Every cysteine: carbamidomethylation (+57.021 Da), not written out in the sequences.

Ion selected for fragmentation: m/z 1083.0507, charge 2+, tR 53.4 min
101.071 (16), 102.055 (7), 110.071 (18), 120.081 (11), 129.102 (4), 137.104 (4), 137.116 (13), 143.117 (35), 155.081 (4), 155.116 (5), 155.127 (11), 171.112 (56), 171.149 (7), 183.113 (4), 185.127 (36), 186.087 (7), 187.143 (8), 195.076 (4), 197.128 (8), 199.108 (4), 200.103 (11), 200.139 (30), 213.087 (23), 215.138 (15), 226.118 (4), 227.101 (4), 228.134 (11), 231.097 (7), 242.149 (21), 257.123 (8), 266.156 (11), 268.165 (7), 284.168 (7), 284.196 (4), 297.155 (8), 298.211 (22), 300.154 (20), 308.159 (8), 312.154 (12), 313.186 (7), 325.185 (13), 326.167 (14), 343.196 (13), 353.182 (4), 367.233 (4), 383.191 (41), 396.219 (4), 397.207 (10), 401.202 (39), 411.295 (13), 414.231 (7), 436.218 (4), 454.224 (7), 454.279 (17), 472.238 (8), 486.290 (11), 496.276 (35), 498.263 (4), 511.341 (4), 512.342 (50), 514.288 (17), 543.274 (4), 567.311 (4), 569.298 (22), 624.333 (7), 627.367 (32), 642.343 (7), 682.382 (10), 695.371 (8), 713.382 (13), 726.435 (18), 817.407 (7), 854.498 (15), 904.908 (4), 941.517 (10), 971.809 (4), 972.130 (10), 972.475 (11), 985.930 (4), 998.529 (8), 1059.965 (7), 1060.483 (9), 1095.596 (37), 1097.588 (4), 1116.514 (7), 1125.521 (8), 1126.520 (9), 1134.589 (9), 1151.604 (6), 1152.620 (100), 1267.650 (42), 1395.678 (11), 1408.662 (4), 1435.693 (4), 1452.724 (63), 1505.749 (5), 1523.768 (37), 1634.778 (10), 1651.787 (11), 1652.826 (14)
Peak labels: y1+ +R[+10.0083] 185.13, y2+ +L 298.21, y3+ +L 411.30, y4+ +T 512.34, y5+ +D 627.37, y6+ +V 726.44, y7+ +Q 854.50, y8+ +S 941.52, y10+ +PG 1095.60, y11+ +G 1152.62, y12+ +D 1267.65, y14+ +GQ 1452.72, y15+ +A 1523.77, b2+ +AV 171.11, b3+ +E 300.15, b4+ +T 401.20, b5+ +L 514.29, b6+ +Q 642.34, b7+ +A 713.38, y14-NH3+ 1435.69, y15-H2O+ 1505.75, y16-NH3+ 1634.78, y16-H2O++ 817.41, b4-H2O+ 383.19, b5-H2O+ 496.28, b6-H2O+ 624.33, b7-H2O+ 695.37, a2+ 143.12, a5+ 486.29, internal GP 155.08, internal GQ 186.09, internal TL-CO 187.14, internal TL-H2O 197.13, internal QA 200.10, internal QV-CO 200.14, internal ET-H2O 213.09, internal TL 215.14, internal QV 228.13, internal ET 231.10, internal LQ 242.15, internal QAG 257.12, internal LQA 313.19, internal TLQ-H2O 325.19, internal TLQ 343.20, internal TLQA 414.23, internal ETLQ 472.24, imm. Q 101.07, imm. E 102.06
Peptide call: AVETLQAGQDGPGSQVDTLLR[+10.0083]
P(correct): 0.90
Monoisotopic mass: 2164.0999 Da; Precursor mass error: -6.0 ppm; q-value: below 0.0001; Protein: FLYWCH-type zinc finger-containing protein 1 (FLYWCH1, Q4VC44); Species: Homo sapiens; Neutral mass: 2164.087 Da; Stretches of unproven order: A1-V2, G8-Q9, P12-G13

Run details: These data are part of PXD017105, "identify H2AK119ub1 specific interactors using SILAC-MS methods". The sample analysed here came from Homo sapiens. Recorded for this sample: strain: HEK293T; material: nuclear extract pull-down; extract: mononucleosome pull-down, in-gel digest; bait: H2AK119ub1 mononucleosome and unmodified H2A mononucleosome mixed. Proteins were cut into peptides with trypsin. How were the spectra acquired? On Q Exactive, using HCD.